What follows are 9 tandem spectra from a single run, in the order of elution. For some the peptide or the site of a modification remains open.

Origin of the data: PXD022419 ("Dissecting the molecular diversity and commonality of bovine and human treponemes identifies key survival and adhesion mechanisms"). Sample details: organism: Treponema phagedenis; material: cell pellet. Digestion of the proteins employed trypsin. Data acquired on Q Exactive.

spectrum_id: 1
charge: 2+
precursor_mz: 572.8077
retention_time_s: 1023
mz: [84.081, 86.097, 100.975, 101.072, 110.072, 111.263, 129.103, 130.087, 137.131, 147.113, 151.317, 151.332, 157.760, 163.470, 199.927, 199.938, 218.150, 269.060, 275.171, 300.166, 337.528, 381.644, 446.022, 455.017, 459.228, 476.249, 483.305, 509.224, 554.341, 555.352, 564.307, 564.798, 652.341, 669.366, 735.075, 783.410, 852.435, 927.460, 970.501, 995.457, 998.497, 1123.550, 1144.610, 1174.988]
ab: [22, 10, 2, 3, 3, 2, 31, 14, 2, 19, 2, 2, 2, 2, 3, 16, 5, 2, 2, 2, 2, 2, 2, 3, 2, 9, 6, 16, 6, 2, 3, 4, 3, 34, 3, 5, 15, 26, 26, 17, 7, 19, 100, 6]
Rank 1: RLNVADNSGAK
Certainty: high
Mods: none; Chemical formula: C46H81N17O17; Calculated monoisotopic mass: 1143.5996 Da; Mass error: +1.1 ppm; Order taken from the database: R1-V4
Explained peaks: 84.081 immonium K-NH3; 86.097 immonium L/I; 129.103 y1-H2O; 130.087 y1-NH3; 147.113 y1; 218.150 y2; 275.171 y3; 476.249 y5; 483.305 b4; 554.341 b5; 652.341 b6-NH3; 669.366 b6; 783.410 b7; 852.435 b8-H2O; 927.460 b9; 970.501 y10-H2O; 998.497 b10; 1144.610 p

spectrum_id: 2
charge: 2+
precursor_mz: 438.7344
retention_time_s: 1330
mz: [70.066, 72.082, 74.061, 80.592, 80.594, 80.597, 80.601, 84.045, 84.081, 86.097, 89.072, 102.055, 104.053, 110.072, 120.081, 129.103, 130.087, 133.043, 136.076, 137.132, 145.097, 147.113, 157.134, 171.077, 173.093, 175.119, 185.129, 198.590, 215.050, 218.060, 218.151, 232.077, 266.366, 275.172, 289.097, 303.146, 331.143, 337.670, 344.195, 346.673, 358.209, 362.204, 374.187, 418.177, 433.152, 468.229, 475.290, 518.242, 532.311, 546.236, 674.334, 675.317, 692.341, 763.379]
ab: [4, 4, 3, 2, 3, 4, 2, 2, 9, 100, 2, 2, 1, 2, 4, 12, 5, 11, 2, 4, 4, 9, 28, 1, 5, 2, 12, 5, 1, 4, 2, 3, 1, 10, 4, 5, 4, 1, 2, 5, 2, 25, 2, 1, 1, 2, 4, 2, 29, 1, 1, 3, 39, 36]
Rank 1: IAC(cam)GISGAK
Certainty: high
Mods: carbamidomethylation on C3; Chemical formula: C36H65N11O12S; Calculated monoisotopic mass: 875.4535 Da; Mass error: +0.9 ppm; Order taken from the database: none
Explained peaks: 84.081 immonium K-NH3; 86.097 immonium L/I; 129.103 y1-H2O; 130.087 y1-NH3; 133.043 immonium C(cam); 147.113 y1; 157.134 a2; 173.093 y4-NH3²⁺; 185.129 b2; 218.060 internal-C(cam)G; 218.151 y2; 232.077 internal-AC(cam); 275.172 y3; 289.097 internal-AC(cam)G; 331.143 internal-C(cam)GI; 337.670 y7-H2O²⁺; 344.195 y4-H2O; 346.673 y7²⁺; 362.204 y4; 418.177 internal-C(cam)GIS; 475.290 y5; 532.311 y6; 674.334 y7-H2O; 675.317 y7-NH3; 692.341 y7; 763.379 y8

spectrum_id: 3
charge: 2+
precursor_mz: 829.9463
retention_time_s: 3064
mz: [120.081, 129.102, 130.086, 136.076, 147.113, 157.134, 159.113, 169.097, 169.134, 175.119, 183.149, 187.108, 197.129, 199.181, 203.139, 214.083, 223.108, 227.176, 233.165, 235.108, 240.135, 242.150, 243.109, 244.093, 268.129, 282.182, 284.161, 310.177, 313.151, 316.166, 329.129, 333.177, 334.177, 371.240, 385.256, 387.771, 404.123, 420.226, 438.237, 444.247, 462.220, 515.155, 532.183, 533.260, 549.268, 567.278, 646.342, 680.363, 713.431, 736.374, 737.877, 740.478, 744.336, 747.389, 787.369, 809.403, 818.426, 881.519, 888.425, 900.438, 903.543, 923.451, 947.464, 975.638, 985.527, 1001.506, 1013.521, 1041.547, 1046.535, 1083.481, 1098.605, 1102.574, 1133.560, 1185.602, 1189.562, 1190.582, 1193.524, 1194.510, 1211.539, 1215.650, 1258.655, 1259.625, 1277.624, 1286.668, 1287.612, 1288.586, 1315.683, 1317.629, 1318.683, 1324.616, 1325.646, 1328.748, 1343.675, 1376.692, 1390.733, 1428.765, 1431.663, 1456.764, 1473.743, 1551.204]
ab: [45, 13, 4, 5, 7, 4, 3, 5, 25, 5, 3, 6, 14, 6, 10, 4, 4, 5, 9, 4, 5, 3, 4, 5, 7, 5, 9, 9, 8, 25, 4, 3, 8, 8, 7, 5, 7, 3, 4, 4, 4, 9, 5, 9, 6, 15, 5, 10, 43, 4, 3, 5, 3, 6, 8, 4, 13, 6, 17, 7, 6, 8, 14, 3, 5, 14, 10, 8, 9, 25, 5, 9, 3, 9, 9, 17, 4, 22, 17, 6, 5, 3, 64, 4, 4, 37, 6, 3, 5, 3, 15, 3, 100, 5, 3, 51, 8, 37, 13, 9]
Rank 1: GSSVLLRPAC(cam)SGTGIIA
Certainty: high
Mods: carbamidomethylation on C10; Chemical formula: C70H123N21O23S; Calculated monoisotopic mass: 1657.8821 Da; Mass error: -2.5 ppm; Order taken from the database: G1-V4, P8-A9, S11-G12, I16-A17
Explained peaks: 203.139 y2; 214.083 b3-H2O; 313.151 b4-H2O; 329.129 internal-PAC(cam); 444.247 b5; 713.431 b7; 881.519 b9; 1041.547 b10; 1102.574 y11; 1185.602 b12; 1215.650 y12; 1258.655 a13; 1286.668 b13; 1315.683 a14; 1325.646 b14-H2O; 1328.748 y13; 1343.675 b14; 1428.765 a15; 1456.764 b15

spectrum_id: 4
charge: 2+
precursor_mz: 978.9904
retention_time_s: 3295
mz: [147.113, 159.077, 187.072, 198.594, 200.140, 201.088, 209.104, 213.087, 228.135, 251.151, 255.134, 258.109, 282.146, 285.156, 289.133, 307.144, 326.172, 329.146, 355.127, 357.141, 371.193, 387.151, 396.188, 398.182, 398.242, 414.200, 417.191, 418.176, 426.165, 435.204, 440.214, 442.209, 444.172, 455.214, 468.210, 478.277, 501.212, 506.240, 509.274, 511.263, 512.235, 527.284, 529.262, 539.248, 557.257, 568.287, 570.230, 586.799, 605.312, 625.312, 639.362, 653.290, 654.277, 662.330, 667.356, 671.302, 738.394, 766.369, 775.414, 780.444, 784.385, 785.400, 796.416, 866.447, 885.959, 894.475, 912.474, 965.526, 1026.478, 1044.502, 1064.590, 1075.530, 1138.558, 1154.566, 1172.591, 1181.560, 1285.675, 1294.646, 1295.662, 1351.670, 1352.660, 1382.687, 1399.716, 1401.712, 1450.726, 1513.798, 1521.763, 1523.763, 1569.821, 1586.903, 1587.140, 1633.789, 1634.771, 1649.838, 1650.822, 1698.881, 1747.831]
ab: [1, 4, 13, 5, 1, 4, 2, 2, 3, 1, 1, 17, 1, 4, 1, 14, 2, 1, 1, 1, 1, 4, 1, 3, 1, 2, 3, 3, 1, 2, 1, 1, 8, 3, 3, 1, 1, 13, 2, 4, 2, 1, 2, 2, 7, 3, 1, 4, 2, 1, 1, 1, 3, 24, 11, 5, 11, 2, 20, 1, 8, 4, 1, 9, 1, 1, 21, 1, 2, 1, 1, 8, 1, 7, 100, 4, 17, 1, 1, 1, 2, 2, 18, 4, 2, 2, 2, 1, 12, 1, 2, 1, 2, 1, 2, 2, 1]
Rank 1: DAAEGLNLPYHLGVAQC(cam)K with an M+1 precursor
Certainty: high
Mods: carbamidomethylation on C17; Chemical formula: C85H134N24O27S; Calculated monoisotopic mass: 1954.9571 Da; Order taken from the database: D1-A2
Explained peaks: 147.113 y1; 159.077 a2; 187.072 b2; 200.140 internal-LN-CO; 201.088 internal-AE; 228.135 internal-LN; 251.151 internal-HL; 258.109 b3; 285.156 internal-GLN; 289.133 y2-H2O; 307.144 y2; 329.146 internal-AAEG; 371.193 internal-AEGL; 387.151 b4; 398.182 internal-PYH; 398.242 internal-GLNL; 414.200 internal-EGLN; 417.191 y3-H2O; 418.176 y3-NH3; 426.165 b5-H2O; 435.204 y3; 444.172 b5; 506.240 y4; 529.262 a6; 539.248 b6-H2O; 557.257 b6; 568.287 internal-PYHLG; 586.799 y10²⁺; 605.312 y5; 653.290 b7-H2O; 654.277 b7-NH3; 662.330 y6; 667.356 internal-PYHLGV; 671.302 b7; 766.369 b8-H2O; 775.414 y7; 784.385 b8; 912.474 y8; 1044.502 b10; 1075.530 y9; 1172.591 y10; 1181.560 b11; 1285.675 y11; 1294.646 b12; 1351.670 b13; 1382.687 y12-NH3; 1399.716 y12; 1450.726 b14; 1521.763 b15; 1569.821 y14; 1649.838 b16

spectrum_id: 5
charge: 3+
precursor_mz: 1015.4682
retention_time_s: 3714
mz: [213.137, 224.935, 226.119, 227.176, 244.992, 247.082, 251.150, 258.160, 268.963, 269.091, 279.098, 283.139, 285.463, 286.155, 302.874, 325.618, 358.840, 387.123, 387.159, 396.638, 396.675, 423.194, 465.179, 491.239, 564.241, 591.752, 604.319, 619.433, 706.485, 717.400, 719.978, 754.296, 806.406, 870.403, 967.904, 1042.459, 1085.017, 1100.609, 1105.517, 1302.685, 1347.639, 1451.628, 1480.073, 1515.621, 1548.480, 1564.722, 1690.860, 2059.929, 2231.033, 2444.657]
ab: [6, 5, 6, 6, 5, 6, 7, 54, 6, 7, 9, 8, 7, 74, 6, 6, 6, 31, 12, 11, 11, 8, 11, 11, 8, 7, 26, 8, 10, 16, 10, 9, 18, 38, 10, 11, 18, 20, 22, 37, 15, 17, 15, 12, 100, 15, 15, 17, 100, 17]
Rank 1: VWYDFTPANAHLIVEDEGDGFKDM(ox)EK with an M+2 precursor
Certainty: low
Explained peaks: 258.160 a2; 283.139 internal-PAN; 286.155 b2; 423.194 y3; 465.179 internal-WYD; 491.239 internal-PANAH; 564.241 b4; 604.319 internal-PANAHL; 806.406 y7-CH4SO; 870.403 y7; 1042.459 y9; 2231.033 y20

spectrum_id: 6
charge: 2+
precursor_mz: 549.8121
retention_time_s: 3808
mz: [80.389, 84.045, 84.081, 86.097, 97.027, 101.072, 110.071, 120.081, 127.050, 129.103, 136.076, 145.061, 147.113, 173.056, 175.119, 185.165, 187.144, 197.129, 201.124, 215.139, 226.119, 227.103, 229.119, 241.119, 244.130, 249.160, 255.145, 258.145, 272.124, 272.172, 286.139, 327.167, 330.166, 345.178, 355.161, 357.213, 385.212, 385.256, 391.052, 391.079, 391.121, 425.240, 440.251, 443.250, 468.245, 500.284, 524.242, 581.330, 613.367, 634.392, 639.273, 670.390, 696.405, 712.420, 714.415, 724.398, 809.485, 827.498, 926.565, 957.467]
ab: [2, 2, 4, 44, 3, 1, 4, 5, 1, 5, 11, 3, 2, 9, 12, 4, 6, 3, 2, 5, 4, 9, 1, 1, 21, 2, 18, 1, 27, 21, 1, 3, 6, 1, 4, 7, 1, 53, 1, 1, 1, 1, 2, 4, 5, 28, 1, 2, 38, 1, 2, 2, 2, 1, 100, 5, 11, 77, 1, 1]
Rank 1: N(deam)GVLTIDIPR
Certainty: high
Mods: deamidation on N1; Chemical formula: C48H83N13O16; Calculated monoisotopic mass: 1097.6081 Da; Mass error: +1.4 ppm; Order taken from the database: N1-G2
Explained peaks: 86.097 immonium L/I; 145.061 a2; 173.056 b2; 175.119 y1; 187.144 internal-LT-CO; 197.129 internal-LT-H2O; 201.124 internal-ID-CO; 215.139 internal-LT; 229.119 internal-ID; 244.130 a3; 255.145 y2-NH3; 272.124 b3; 272.172 y2; 330.166 internal-TID; 357.213 a4; 385.212 b4; 385.256 y3; 443.250 internal-LTID; 468.245 b5-H2O; 500.284 y4; 581.330 b6-H2O; 613.367 y5; 696.405 y6-H2O; 714.415 y6; 809.485 y7-H2O; 827.498 y7; 926.565 y8

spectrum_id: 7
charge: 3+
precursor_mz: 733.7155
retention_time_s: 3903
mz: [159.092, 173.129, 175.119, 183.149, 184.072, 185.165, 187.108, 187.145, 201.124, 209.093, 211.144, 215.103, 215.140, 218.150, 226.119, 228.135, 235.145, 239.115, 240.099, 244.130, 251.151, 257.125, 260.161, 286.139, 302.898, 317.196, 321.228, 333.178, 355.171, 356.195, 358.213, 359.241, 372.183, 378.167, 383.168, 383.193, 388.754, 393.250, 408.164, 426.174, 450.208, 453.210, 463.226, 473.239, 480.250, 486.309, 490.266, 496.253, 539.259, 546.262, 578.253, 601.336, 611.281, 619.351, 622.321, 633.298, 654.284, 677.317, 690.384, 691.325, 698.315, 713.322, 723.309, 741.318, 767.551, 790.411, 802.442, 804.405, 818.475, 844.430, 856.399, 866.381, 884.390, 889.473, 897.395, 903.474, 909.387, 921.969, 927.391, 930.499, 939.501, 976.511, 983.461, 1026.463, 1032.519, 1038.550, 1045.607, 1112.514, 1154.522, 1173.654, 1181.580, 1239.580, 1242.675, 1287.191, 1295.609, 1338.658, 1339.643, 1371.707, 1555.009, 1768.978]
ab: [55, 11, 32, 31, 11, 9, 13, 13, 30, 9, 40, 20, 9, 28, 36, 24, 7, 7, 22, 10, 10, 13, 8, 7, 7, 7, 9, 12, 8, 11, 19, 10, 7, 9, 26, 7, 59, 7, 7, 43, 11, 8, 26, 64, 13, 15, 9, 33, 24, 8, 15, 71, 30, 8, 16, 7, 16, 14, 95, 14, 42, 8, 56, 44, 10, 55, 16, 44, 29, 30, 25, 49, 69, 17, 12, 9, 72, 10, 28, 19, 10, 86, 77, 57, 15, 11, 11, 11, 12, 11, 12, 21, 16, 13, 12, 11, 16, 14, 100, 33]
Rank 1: (carb)-SASHIDSWVQQVKPIFDKA
Certainty: fairly high
Mods: carbamylation on the N-terminus; Chemical formula: C99H151N27O30; Calculated monoisotopic mass: 2198.1120 Da; Mass error: +5.7 ppm; Order taken from the database: S1-H4, Q11-V12, P14-I15, K18-A19
Explained peaks: 159.092 immonium W; 184.072 b2-H2O; 201.124 y2-NH3; 218.150 y2; 333.178 y3; 356.195 internal-VQQ; 358.213 internal-PIF; 408.164 b4-H2O; 426.174 b4; 453.210 internal-SHID; 473.239 internal-PIFD; 480.250 y4; 486.309 internal-KPIF; 539.259 b5; 601.336 internal-PIFDK; 654.284 b6; 690.384 y6; 691.325 b12²⁺; 713.322 a7; 723.309 b7-H2O; 741.318 b7; 818.475 y7; 909.387 b8-H2O; 927.391 b8; 1026.463 b9; 1045.607 y9; 1154.522 b10; 1173.654 y10

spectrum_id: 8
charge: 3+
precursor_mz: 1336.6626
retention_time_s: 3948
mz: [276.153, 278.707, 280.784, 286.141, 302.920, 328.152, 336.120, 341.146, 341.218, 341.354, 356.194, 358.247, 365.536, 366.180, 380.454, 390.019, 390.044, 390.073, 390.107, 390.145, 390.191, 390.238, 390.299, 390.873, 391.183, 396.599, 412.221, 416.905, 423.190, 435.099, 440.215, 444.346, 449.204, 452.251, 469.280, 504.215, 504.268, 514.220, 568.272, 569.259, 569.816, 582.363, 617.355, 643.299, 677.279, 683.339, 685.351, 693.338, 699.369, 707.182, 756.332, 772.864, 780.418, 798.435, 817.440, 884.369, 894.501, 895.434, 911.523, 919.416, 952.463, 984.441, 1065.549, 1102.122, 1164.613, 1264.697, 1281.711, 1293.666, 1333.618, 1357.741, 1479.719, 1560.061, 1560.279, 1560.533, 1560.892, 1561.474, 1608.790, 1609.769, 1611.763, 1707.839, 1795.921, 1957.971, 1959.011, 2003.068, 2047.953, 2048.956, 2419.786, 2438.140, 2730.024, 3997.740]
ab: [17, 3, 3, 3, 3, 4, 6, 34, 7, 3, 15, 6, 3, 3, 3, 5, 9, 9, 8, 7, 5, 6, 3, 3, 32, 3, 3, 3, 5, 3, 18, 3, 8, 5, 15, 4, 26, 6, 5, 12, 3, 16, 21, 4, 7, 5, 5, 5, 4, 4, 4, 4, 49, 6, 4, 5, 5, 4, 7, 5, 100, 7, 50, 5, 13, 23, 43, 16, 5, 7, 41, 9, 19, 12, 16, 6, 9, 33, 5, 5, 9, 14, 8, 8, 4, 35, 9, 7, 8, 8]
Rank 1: LINQLTEVQKNPETGEYPN(deam)EVEGEEVIGDYIIDEK with an M+2 precursor
Certainty: low
Other contenders: LINQLTEVQKNPETGEYPNEVEGEEVIGDYIIDEK with an M+3 precursor (very low)
The extra dalton could be deamidation or an isotope peak.
Explained peaks (best match): 276.153 y2; 286.141 internal-VEG; 328.152 internal-PET; 336.120 internal-GDY; 341.146 internal-NPE; 341.218 b3; 356.194 internal-INQ; 390.238 internal-YII; 391.183 y3; 449.204 internal-IGDY; 452.251 b4-NH3; 469.280 b4; 504.268 y4; 582.363 b5; 617.355 y5; 677.279 internal-PETGEY; 780.418 y6; 894.501 b8-NH3; 895.434 y7; 911.523 b8; 952.463 y8; 1065.549 y9; 1164.613 y10; 1264.697 b11-NH3; 1281.711 b11; 1293.666 y11; 1479.719 y13; 1608.790 y14; 1707.839 y15; 1957.971 b17; 2048.956 y18

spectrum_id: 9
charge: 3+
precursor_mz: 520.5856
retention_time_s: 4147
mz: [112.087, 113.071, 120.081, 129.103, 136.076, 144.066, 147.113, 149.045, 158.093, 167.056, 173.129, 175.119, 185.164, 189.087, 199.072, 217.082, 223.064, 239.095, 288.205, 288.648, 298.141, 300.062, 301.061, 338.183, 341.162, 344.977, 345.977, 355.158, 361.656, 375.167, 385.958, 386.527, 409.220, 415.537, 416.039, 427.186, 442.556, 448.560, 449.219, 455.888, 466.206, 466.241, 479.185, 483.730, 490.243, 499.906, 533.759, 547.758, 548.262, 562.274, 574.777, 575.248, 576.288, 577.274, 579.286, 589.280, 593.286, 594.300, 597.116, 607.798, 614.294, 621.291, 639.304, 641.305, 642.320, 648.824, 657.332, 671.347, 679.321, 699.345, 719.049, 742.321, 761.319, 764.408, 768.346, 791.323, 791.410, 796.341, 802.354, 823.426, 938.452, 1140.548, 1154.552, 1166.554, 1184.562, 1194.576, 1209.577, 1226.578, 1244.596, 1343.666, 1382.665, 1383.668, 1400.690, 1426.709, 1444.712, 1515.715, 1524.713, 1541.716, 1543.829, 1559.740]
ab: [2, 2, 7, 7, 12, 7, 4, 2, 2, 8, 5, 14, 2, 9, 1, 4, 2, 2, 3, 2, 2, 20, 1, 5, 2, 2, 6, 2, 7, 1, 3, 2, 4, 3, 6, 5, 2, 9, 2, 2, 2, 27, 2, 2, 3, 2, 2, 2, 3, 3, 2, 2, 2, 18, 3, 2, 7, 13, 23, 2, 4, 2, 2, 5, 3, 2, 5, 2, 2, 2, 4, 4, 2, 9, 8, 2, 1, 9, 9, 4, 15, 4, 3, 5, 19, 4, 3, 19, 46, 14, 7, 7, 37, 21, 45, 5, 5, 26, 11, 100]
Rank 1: DTVSLLEGLQGAYR and a calcium ion in place of two protons (+37.947 Da), position not fixed by the fragments
Certainty: fairly high
Explained peaks: 112.087 immonium R-NH3; 136.076 immonium Y; 158.093 y1-NH3; 175.119 y1; 189.087 a2; 199.072 b2-H2O; 217.082 b2; 298.141 b3-H2O; 338.183 y2; 409.220 y3; 415.537 y11³⁺; 448.560 y12³⁺; 449.219 y4-NH3; 466.206 y8²⁺; 466.241 y4; 577.274 y5-NH3; 579.286 y10²⁺; 594.300 y5; 614.294 y11-NH3²⁺; 764.408 y7; 768.346 a7; 796.341 b7; 1140.548 y10-NH3; 1226.578 y11-H2O; 1244.596 y11; 1343.666 y12; 1426.709 y13-H2O; 1444.712 y13; 1559.740 p